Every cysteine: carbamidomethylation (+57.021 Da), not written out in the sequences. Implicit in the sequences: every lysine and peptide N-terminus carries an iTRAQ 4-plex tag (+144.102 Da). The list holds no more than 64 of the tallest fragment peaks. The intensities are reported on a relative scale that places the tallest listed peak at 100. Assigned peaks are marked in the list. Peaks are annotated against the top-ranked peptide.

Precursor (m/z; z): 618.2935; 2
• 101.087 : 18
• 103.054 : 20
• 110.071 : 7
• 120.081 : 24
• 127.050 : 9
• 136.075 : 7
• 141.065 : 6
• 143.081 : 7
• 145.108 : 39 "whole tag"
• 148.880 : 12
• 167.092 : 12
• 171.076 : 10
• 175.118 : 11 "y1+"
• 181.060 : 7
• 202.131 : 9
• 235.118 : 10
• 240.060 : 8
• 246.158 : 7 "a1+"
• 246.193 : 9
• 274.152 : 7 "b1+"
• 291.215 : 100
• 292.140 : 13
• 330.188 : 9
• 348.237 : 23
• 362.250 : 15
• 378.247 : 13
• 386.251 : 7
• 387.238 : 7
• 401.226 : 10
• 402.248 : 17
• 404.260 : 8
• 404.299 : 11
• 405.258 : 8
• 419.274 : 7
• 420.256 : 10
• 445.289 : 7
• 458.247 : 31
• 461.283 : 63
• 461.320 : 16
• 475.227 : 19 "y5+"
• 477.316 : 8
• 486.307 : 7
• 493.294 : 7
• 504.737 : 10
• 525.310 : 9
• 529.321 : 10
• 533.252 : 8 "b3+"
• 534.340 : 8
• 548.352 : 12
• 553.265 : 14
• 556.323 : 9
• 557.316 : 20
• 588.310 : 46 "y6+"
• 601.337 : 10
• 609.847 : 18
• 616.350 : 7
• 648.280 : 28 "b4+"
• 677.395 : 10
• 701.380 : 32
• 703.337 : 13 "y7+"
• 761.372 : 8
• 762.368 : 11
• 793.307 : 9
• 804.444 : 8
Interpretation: EMQDLGGGER - secure
Molecular formula: C46[13C]3H82N15[15N]O19S
Calculated mass: 1234.5734 Da
Precursor error: -0.8 ppm
Explained intensity: 19%
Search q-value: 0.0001
Protein: Desmoglein-1 (DSG1, Q02413)
Location: 641-650
Protein's organism: Homo sapiens
Residues the ladder does not order: M2-Q3, G6-E9

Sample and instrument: organism=Homo sapiens. Sample details: material: brain vessel tissue; groups in itraq mix: control and three intracranial aneurysm subgroups (pooled). Digestion: trypsin. How were the spectra acquired? On LTQ Orbitrap, using HCD.